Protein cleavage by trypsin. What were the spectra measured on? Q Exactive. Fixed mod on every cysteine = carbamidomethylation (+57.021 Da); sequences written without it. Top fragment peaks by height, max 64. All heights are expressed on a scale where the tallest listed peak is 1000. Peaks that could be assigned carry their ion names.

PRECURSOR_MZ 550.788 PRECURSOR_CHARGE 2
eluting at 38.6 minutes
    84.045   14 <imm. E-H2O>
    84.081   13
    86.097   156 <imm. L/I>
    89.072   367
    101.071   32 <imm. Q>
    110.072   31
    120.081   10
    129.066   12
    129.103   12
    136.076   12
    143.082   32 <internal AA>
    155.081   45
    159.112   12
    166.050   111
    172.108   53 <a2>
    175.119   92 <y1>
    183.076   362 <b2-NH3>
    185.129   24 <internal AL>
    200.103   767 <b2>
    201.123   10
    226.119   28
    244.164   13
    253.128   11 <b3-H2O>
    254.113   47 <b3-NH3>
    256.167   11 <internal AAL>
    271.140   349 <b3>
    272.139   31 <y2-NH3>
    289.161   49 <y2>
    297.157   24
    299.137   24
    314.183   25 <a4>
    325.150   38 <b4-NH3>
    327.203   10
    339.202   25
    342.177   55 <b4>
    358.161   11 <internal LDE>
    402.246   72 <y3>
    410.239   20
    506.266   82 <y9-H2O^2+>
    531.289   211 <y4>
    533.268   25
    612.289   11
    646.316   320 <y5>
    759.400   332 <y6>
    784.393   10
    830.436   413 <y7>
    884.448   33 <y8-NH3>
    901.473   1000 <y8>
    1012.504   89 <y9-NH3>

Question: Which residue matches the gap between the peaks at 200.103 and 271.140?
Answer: gap=71.037; residue=alanine (A); residue mass=71.037

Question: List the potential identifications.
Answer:
#1 AQAALDELNR - very strong, 99%